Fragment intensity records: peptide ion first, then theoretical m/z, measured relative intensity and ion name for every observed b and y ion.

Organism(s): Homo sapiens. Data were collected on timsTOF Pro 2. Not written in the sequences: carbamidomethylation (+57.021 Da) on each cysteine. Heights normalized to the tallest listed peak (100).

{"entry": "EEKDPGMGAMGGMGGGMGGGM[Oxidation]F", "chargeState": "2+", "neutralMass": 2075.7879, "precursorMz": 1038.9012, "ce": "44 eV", "msms": {"484.186": [66, "y5"],"502.214": [67, "b4"],"615.227": [84, "y6"],"672.248": [48, "y7"],"729.269": [61, "y8"],"786.291": [69, "y9"],"787.329": [58, "b7"],"844.351": [35, "b8"],"915.388": [100, "b9"],"917.331": [81, "y10"],"1031.374": [67, "y12"],"1046.428": [67, "b10"],"1103.450": [70, "b11"],"1160.471": [57, "b12"],"1162.415": [60, "y13"],"1233.452": [43, "y14"],"1290.473": [48, "y15"],"1291.512": [44, "b13"],"1348.533": [83, "b14"],"1405.554": [72, "b15"],"1462.576": [8, "b16"],"1478.535": [60, "y17"]}}

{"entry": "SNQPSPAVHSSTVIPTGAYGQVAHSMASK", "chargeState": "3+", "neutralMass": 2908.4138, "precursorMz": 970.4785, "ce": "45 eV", "msms": {"330.141": [59, "b3"],"646.815": [100, "b13++"],"660.313": [87, "y6"],"703.357": [79, "b14++"],"752.864": [70, "y15++"],"809.406": [85, "y16++"],"958.477": [21, "y9"],"1015.499": [45, "y10"],"1292.623": [34, "b13"],"1504.721": [39, "y15"]}}

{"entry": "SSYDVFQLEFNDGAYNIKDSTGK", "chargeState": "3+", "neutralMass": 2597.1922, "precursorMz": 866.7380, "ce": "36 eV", "msms": {"392.214": [52, "y4"],"431.735": [35, "y8++"],"453.162": [57, "b4"],"507.241": [36, "y5"],"552.230": [31, "b5"],"577.296": [58, "y11++"],"634.810": [27, "y12++"],"635.336": [26, "y6"],"691.831": [7, "y13++"],"699.298": [30, "b6"],"748.420": [34, "y7"],"765.365": [22, "y14++"],"827.357": [70, "b7"],"829.886": [44, "y15++"],"862.463": [29, "y8"],"886.429": [100, "y16++"],"940.441": [37, "b8"],"950.458": [35, "y17++"],"1023.992": [14, "y18++"],"1025.526": [35, "y9"],"1069.484": [13, "b9"],"1073.526": [28, "y19++"],"1131.040": [26, "y20++"],"1212.571": [72, "y21++"],"1216.552": [25, "b10"]}}

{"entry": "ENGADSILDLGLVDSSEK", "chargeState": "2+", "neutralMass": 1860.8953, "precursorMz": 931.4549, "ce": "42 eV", "msms": {"487.178": [52, "b5"],"565.246": [33, "y5"],"574.210": [97, "b6"],"664.315": [53, "y6"],"687.294": [73, "b7"],"834.420": [83, "y8"],"915.405": [47, "b9"],"947.504": [41, "y9"],"1028.490": [30, "b10"],"1062.531": [44, "y10"],"1175.615": [28, "y11"],"1288.699": [66, "y12"],"1375.731": [80, "y13"],"1412.690": [70, "b14"],"1490.758": [100, "y14"]}}

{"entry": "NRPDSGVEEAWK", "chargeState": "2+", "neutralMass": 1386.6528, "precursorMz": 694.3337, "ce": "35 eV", "msms": {"333.192": [90, "y2"],"404.229": [95, "y3"],"483.231": [100, "b4"],"855.396": [59, "b8"],"905.436": [95, "y8"],"1055.475": [95, "b10"],"1241.555": [59, "b11"]}}

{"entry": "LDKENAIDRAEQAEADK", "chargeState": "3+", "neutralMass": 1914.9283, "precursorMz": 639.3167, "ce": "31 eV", "msms": {"357.213": [72, "b3"],"600.299": [42, "b5"],"623.307": [24, "y11++"],"658.826": [72, "y12++"],"727.865": [96, "b13++"],"780.368": [84, "y14++"],"790.358": [60, "y7"],"792.387": [71, "b14++"],"844.416": [100, "y15++"],"861.395": [84, "y8"],"885.419": [76, "b16++"],"901.929": [73, "y16++"],"1055.548": [35, "b9"]}}

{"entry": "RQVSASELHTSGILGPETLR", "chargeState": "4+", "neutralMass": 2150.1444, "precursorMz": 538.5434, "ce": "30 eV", "msms": {"504.765": [82, "b9++"],"615.346": [58, "y5"],"627.315": [100, "b12++"],"672.367": [45, "y6"],"683.857": [65, "b13++"],"768.910": [80, "b15++"],"785.452": [34, "y7"]}}

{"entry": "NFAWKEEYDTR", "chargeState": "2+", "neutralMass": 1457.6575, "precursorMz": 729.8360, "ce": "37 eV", "msms": {"333.156": [100, "b3"],"812.342": [59, "y6"],"905.415": [65, "b7"],"940.437": [66, "y7"],"1126.516": [81, "y8"],"1197.553": [66, "y9"]}}

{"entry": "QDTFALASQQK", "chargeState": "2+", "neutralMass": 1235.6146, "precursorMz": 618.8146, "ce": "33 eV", "msms": {"345.140": [25, "b3"],"403.230": [20, "y3"],"490.262": [83, "y4"],"492.209": [72, "b4"],"561.299": [100, "y5"],"563.246": [70, "b5"],"674.383": [68, "y6"],"745.420": [78, "y7"],"747.367": [39, "b7"],"834.399": [52, "b8"],"892.489": [42, "y8"],"993.536": [50, "y9"],"1108.563": [31, "y10"]}}

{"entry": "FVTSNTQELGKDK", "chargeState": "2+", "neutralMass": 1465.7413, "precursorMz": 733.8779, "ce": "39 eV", "msms": {"247.144": [42, "b2"],"262.140": [75, "y2"],"348.192": [82, "b3"],"390.235": [86, "y3"],"435.224": [48, "b4"],"447.256": [92, "y4"],"549.267": [53, "b5"],"560.340": [78, "y5"],"650.314": [45, "b6"],"689.383": [86, "y6"],"778.373": [65, "b7"],"817.441": [53, "y7"],"907.416": [72, "b8"],"918.489": [82, "y8"],"1020.500": [50, "b9"],"1032.532": [42, "y9"],"1119.564": [100, "y10"],"1220.612": [48, "y11"],"1320.643": [65, "b12"]}}